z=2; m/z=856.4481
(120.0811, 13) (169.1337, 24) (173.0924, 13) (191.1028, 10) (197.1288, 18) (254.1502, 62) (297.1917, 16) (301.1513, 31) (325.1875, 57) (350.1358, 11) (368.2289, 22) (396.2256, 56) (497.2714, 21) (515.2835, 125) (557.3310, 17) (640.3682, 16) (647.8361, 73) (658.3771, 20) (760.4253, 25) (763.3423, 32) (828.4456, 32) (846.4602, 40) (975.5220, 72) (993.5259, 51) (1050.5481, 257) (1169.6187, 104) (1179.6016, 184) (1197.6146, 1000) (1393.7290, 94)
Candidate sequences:
* KLDSLTTSFGFPVGAAT (0.99)
Molecular formula: C78H122N18O25
Calculated monoisotopic mass: 1710.8829 Da
Precursor error: -0.7 ppm
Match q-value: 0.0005
Protein: Trifunctional enzyme subunit alpha, mitochondrial (HADHA, P40939)
Position in protein: 570-586
Observed mass: 1710.882 Da
Order not shown by the fragments: K1-L5, T7-S8, G14-A15, A16-T17
Matched peaks:
(120.0811, 13)[Imm-F] (169.1337, 24)[int(PV-CO)] (173.0924, 13)[y2-H2O] (191.1028, 10)[y2] (197.1288, 18)[int(PV)] (254.1502, 62)[int(PVG)] (297.1917, 16)[n/a] (301.1513, 31)[y4-H2O] (325.1875, 57)[int(PVGA)] (350.1358, 11)[n/a] (368.2289, 22)[n/a] (396.2256, 56)[int(PVGAA)] (497.2714, 21)[b9++] (515.2835, 125)[y6] (557.3310, 17)[b5] (640.3682, 16)[b6-H2O] (647.8361, 73)[b12++] (658.3771, 20)[b6] (760.4253, 25)[n/a] (763.3423, 32)[n/a] (828.4456, 32)[b8-H2O] (846.4602, 40)[b8] (975.5220, 72)[b9-H2O] (993.5259, 51)[b9] (1050.5481, 257)[b10] (1169.6187, 104)[a11] (1179.6016, 184)[b11-H2O] (1197.6146, 1000)[b11] (1393.7290, 94)[b13]

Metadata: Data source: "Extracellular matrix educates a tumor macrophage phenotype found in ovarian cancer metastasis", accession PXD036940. Sample source (organism): Homo sapiens. The sample: clinical group: ovarian cancer metastasis; extract: ECM enrichment, urea solubilization, trypsin digest. Proteins were cut into peptides with trypsin. Instrument for these spectra: Q Exactive.